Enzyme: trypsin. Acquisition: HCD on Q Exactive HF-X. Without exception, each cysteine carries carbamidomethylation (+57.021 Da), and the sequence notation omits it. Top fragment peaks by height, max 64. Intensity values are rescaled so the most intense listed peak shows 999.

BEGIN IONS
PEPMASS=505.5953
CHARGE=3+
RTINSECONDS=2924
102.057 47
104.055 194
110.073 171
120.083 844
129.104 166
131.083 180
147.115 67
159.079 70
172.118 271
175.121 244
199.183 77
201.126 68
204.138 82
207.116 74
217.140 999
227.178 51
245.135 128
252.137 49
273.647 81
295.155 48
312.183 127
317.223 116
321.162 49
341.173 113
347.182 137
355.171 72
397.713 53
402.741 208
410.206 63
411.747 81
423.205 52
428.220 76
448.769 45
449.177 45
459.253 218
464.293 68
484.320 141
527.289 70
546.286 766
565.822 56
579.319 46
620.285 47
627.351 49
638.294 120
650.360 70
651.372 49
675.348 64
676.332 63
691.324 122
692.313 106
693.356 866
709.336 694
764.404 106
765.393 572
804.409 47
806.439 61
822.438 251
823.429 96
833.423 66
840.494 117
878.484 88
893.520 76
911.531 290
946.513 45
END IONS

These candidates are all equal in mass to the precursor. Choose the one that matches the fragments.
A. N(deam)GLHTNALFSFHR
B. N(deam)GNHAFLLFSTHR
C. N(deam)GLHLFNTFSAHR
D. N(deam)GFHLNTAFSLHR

The peptide is N(deam)GLHTNALFSFHR (A). Matched b and y ions per candidate: 12 for A, 3 for B, 3 for C and 2 for D.

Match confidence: 0.98
What each peak is: 693.356 y5, 120.083 imm F, 546.286 y4, 709.336 b7, 175.121 y1, 459.253 y3, 110.073 imm H, 347.182 y5++, 312.183 y2, 691.324 b7-H2O, 638.294 b6, 692.313 b7-NH3, 273.647 y4++, 355.171 b7++, 675.348 y5-H2O, 676.332 y5-NH3, 806.439 y6, 423.205 b4, 295.155 y2-NH3, 620.285 b6-H2O, 804.409 b8-H2O